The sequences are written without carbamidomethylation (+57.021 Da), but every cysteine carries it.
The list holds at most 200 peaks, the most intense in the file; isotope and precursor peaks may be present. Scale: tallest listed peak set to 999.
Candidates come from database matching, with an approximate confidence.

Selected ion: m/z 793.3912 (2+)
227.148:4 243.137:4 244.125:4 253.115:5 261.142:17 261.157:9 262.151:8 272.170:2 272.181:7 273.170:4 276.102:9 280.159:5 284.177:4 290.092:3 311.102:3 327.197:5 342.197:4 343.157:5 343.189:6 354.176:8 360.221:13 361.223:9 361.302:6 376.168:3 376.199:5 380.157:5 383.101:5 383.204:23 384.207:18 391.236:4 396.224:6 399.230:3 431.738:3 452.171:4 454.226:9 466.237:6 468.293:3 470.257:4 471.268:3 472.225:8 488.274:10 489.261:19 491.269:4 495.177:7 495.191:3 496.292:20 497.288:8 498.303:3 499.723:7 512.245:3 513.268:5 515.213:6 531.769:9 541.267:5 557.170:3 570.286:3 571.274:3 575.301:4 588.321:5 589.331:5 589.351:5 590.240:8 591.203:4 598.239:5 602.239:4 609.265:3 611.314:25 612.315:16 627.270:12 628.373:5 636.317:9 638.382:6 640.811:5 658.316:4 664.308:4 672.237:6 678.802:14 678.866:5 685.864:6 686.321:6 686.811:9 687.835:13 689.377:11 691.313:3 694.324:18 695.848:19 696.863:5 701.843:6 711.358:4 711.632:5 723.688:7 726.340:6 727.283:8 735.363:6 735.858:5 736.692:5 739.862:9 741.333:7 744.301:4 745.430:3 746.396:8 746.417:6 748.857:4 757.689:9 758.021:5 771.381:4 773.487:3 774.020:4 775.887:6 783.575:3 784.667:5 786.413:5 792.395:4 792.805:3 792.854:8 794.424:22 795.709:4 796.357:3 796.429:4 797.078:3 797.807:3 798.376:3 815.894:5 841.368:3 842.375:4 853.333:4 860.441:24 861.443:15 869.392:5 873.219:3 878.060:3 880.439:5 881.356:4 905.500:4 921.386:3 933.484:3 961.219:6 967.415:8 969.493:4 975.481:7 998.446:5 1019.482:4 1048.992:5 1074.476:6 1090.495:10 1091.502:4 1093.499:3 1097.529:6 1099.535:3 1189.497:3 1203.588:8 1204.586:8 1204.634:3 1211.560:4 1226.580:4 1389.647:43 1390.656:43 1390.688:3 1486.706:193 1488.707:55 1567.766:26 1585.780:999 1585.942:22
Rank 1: VPWIDDNGTVQ(+0.98)VNK
Est. probability: 0.90
Alternative assignments: VPWIDDN(+0.98)GTVQVNK 0.05
The doubt is over which residue is modified.
Molecular formula: C70H108N18O24
Precursor mass error: -6.6 ppm
Order not shown by the fragments: N13-K14
Interpreted peaks under the best match:
mz,ion
244.13,y2-17
261.16,y2
343.16,internal-Q(+0.98)VN
360.22,y3
383.20,b3
468.29,a4
489.26,y4
496.29,b4
512.25,internal-PWID
611.31,b5
612.32,b5 M+1
627.27,internal-PWIDD
686.32,y12-18^2
686.81,y12-17^2
689.38,y6
726.34,b6
746.40,y7
860.44,y8
861.44,y8 M+1
998.45,b9
1090.50,y10
1091.50,y10 M+1
1389.65,y12
1390.66,y12 M+1
1486.71,y13
1585.78,precursor

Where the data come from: For digestion, trypsin was used.